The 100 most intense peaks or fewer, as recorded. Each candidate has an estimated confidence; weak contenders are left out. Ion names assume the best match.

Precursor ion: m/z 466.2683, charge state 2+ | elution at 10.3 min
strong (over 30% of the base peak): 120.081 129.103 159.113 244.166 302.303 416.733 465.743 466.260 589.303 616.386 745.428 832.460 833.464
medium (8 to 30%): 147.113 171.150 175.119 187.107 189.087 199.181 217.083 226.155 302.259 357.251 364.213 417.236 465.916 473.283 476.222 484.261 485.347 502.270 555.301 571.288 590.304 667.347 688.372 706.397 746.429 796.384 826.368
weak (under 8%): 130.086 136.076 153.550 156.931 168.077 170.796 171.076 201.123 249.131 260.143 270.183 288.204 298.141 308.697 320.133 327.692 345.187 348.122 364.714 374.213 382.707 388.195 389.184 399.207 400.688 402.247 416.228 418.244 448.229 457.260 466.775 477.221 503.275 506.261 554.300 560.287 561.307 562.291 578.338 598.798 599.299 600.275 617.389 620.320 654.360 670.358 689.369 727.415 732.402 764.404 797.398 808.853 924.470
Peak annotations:
ion	m/z
y_1	147.11
y_2	244.17
y_3	357.25
y_4	485.35
y_5	616.39
y_5²⁺	308.70
y_6	745.43
y_7	832.46
y_7²⁺	416.73
b_2	187.11
b_6	688.37
y_1-H2O	129.10
y_1-NH3	130.09
y_2-H2O	226.16
y_6-H2O	727.42
y_6-H2O²⁺	364.21
b_3-H2O	298.14
b_6-H2O	670.36
a_2	159.11
precursor-H2O²⁺	457.26
int(SE-CO)	189.09
int(SE)	217.08
int(MK)	260.14
int(SEM)	348.12
int(EMK)	389.18
int(EMKL)	502.27
y_6-H2O²⁺ isotope	364.71
y_7²⁺ isotope	417.24
int(EMKL) isotope	503.28
y_5 isotope	617.39
b_6 isotope	689.37
y_6 isotope	746.43
y_7 isotope	833.46
Putative peptide: VSEMKLPK - almost certain, 99%
Elemental formula: C41H74N10O12S; Matched intensity: 53%; Bond coverage: 7 of 7; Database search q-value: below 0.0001; Source protein: Periaxin (PRX, Q9BXM0); Observed mass: 930.522 Da

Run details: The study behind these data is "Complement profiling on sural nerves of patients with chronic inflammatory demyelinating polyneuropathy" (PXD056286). Organism(s): Homo sapiens. Conditions of this sample: material: sural nerve. Enzymatic digestion was performed using trypsin. Setup: Q Exactive HF, HCD.